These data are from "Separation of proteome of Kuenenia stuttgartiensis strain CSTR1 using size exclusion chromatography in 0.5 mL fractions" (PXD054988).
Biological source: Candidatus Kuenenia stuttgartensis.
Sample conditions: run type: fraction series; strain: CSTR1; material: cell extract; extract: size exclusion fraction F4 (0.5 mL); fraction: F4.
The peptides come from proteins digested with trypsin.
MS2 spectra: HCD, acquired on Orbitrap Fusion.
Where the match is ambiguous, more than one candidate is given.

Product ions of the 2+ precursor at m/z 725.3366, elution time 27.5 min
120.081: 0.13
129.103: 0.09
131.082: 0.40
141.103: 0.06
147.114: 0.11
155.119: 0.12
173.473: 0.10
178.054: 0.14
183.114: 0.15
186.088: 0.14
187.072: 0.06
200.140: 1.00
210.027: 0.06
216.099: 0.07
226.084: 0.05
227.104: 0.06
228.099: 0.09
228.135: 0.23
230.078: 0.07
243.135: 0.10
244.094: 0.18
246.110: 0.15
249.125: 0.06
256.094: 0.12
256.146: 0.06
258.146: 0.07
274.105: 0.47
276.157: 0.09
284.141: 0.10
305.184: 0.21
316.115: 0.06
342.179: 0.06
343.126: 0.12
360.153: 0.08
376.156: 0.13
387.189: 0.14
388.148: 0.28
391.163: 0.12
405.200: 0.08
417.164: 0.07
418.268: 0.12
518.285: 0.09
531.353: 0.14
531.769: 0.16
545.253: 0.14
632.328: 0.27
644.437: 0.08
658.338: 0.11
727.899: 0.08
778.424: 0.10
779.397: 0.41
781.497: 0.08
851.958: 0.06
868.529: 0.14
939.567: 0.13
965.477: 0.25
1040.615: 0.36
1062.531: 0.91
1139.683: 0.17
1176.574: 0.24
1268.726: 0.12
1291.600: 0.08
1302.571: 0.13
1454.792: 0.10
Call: [+57.0215]-TDNPWFNIEEK (probable, 85%) or another sequence or form (outside chance, 15%)
Modifications: carbamidomethylation on the N-terminus | Chemical formula: C65H92N16O22 | Precursor error: +1.0 ppm | Observed mass: 1448.659 Da
Explained peaks:
147.114	y1
276.157	y2
405.200	y3
518.285	y4
632.328	y5
779.397	y6
965.477	y7
1062.531	y8
531.769	y8²⁺
1176.574	y9
1291.600	y10
274.105	b2
388.148	b3
129.103	y1-H2O
258.146	y2-H2O
387.189	y3-H2O
256.094	b2-H2O
131.082	a1
246.110	a2
360.153	a3
200.140	internal-NI-CO
228.135	internal-NI
230.078	internal-DN
243.135	internal-IE
256.146	internal-PW-CO
284.141	internal-PW
545.253	internal-NPWF
658.338	internal-PWFNI
120.081	imm. F